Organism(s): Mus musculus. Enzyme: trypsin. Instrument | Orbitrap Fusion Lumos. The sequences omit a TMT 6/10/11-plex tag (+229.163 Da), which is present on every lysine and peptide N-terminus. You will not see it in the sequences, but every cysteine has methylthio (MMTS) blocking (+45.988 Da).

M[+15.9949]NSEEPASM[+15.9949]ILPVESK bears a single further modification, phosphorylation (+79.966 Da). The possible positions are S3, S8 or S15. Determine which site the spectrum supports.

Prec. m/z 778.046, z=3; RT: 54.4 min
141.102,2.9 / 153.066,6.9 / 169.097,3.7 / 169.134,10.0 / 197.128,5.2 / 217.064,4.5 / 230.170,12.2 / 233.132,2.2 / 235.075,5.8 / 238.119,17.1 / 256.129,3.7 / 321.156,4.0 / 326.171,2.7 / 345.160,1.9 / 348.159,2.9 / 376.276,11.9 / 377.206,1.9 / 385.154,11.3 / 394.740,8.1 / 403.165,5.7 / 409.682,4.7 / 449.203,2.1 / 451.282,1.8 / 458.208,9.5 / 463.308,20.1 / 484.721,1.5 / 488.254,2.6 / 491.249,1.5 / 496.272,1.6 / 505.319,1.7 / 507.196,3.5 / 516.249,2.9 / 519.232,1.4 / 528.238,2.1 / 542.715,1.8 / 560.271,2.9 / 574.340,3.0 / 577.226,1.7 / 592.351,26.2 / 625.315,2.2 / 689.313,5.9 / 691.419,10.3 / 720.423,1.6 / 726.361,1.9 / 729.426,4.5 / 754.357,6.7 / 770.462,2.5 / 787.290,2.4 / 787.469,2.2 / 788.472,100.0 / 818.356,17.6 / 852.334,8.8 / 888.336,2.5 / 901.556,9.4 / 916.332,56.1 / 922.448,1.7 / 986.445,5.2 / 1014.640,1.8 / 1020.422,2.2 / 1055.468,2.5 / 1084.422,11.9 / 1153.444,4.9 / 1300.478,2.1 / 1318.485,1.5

Looking at b4 at 787.290, b5 at 916.332 and b7 at 1084.422, the match is with S3, not with S8. Evidence: y3 at 592.351, y5 at 788.472 and b5 at 916.332. Fits S3. Does not fit S15. The modification is placed on S3, which gives M[+15.9949]NS[+79.9663]EEPASM[+15.9949]ILPVESK.

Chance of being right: 99%
Identified fragments: 376.276: y1; 463.308: y2; 592.351: y3; 691.419: y4; 788.472: y5; 394.740: y5^2+; 901.556: y6; 451.282: y6^2+; 1014.640: y7; 377.206: b1; 491.249: b2; 787.290: b4; 916.332: b5; 1084.422: b7; 1318.485: b9; 574.340: y3-H2O; 770.462: y5-H2O; 560.271: b3-H3PO4; 689.313: b4-H3PO4; 818.356: b5-H3PO4; 852.334: b5-CH4SO; 986.445: b7-H3PO4; 1020.422: b7-CH4SO; 1153.444: b8-H2O; 1300.478: b9-H2O; 888.336: a5; 141.102: internal-PA-CO; 169.097: internal-PA; 169.134: internal-PV-CO; 197.128: internal-PV; 217.064: internal-SM[+15.9949]-H2O; 235.075: internal-SM[+15.9949]; 238.119: internal-PAS-H2O; 256.129: internal-PAS; 326.171: internal-PVE; 348.159: internal-SM[+15.9949]I; 403.165: internal-PASM[+15.9949]; 516.249: internal-PASM[+15.9949]I; 230.170: cleaved tag